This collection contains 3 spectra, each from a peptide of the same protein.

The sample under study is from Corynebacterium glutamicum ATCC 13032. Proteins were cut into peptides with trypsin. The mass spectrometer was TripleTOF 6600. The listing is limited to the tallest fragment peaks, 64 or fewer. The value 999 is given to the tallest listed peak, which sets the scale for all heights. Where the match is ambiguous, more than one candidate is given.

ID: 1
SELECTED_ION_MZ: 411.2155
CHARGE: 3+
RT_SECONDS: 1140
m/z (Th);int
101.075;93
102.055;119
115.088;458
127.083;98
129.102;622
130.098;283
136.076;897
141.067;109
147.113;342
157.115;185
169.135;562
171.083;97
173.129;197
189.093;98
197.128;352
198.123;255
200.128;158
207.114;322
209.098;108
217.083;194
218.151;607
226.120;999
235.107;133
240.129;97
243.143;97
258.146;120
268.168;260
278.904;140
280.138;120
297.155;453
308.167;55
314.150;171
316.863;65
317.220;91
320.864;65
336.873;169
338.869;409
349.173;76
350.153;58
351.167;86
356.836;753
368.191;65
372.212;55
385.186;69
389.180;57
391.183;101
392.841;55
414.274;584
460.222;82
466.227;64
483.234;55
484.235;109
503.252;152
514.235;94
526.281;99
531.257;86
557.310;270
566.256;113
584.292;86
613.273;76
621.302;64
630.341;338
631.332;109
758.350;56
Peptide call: YAPQAASEPVAK
Certainty: 0.99
Fragment matches:
147.113 → y1+
218.151 → y2+
317.220 → y3+
414.274 → y4+
630.341 → y6+
235.107 → b2+
460.222 → b4+
531.257 → b5+
129.102 → y1-H2O+
526.281 → y5-NH3+
314.150 → b3-H2O+
514.235 → b5-NH3+
584.292 → b6-H2O+
207.114 → a2+
268.168 → int(PVA)
297.155 → int(APQ)
368.191 → int(APQA)
102.055 → Imm-E
136.076 → Imm-Y

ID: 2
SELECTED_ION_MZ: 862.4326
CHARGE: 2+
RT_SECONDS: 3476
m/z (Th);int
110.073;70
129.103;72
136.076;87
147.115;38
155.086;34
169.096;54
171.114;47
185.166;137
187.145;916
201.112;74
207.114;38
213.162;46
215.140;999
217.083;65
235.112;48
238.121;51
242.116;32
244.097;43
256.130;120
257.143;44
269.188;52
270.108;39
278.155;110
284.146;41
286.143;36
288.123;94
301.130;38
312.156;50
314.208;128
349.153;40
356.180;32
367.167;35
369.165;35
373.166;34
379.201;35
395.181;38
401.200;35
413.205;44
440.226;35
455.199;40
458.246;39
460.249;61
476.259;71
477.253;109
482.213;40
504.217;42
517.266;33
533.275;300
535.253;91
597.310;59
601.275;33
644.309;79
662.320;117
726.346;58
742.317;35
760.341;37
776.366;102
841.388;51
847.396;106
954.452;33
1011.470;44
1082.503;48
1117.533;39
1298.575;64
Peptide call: TLVISEAYANEGPTMK
Certainty: 0.99
Fragment matches:
147.115 → y1+
278.155 → y2+
379.201 → y3+
476.259 → y4+
533.275 → y5+
662.320 → y6+
776.366 → y7+
847.396 → y8+
215.140 → b2+
314.208 → b3+
129.103 → y1-H2O+
458.246 → y4-H2O+
644.309 → y6-H2O+
187.145 → a2+
185.166 → int(LV-CO)
213.162 → int(LV)
217.083 → int(SE)
238.121 → int(GPT-H2O)
256.130 → int(GPT)
349.153 → int(YAN)
136.076 → Imm-Y

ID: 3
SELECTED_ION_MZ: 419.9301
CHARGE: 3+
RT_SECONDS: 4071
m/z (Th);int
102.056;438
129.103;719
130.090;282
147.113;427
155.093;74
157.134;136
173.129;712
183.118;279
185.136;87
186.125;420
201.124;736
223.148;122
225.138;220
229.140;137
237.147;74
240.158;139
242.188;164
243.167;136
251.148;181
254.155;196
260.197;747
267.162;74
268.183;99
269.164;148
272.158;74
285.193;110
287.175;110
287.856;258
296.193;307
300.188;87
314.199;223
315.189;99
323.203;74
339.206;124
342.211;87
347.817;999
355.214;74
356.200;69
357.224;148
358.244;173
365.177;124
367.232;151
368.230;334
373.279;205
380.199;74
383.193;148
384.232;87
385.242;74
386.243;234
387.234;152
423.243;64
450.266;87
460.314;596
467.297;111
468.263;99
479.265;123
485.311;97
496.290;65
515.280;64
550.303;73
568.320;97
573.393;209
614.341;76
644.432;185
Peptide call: GKTVVEALSILK
Certainty: 0.99
Fragment matches:
147.113 → y1+
260.197 → y2+
373.279 → y3+
460.314 → y4+
573.393 → y5+
644.432 → y6+
186.125 → b2+
287.175 → b3+
386.243 → b4+
485.311 → b5+
614.341 → b6+
129.103 → y1-H2O+
242.188 → y2-H2O+
243.167 → y2-NH3+
269.164 → b3-H2O+
368.230 → b4-H2O+
467.297 → b5-H2O+
358.244 → a4+
272.158 → int(ALS)
385.242 → int(ALSI)
102.056 → Imm-E

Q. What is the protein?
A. Large ribosomal subunit protein uL22 (rplV, Q8NT02).

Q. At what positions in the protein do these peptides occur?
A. GKTVVEALSILK (31-42), YAPQAASEPVAK (43-54), TLVISEAYANEGPTMK (73-88).

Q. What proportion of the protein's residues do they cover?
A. Sequence coverage is 33% (40 of 120 residues).